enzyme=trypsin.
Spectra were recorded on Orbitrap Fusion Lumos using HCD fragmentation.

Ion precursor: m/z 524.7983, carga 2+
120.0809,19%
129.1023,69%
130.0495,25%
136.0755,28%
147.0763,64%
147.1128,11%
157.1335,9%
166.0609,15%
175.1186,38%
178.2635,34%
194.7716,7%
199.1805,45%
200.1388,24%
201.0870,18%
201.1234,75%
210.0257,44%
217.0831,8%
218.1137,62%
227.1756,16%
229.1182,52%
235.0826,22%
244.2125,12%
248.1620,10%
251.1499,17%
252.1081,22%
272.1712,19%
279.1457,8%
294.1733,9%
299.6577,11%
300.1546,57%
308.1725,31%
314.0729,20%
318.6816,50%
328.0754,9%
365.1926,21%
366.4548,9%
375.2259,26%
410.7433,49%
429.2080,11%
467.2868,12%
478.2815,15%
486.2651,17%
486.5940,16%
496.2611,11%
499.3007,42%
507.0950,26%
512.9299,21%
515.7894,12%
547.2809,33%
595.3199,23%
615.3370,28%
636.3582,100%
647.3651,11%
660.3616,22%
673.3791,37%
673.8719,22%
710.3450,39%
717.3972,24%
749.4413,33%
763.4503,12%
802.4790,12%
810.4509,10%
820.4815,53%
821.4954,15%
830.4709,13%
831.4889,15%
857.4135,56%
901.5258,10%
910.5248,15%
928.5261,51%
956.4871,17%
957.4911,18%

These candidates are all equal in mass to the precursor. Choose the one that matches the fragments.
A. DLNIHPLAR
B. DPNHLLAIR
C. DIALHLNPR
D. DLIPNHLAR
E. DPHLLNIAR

C
How many b and y ions does each candidate match? 5 for A, 2 for B, 12 for C, 5 for D and 2 for E.

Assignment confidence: secure, 98%
Annotation: y1 = 175.1186, y2 = 272.1712, y4 = 499.3007, y5 = 636.3582, y5^2+ = 318.6816, y6 = 749.4413, y6^2+ = 375.2259, y7 = 820.4815, y7^2+ = 410.7433, y8^2+ = 467.2868, b2 = 229.1182, b3 = 300.1546, a2 = 201.1234, prec-H2O^2+ = 515.7894
Likely interfering peptide: NHLLHVFDEYKR (3+), giving b2 = 252.1081, b3 = 365.1926, y4 = 595.3199, b5 = 615.3370, y5 = 710.3450, y6 = 857.4135, y7 = 956.4871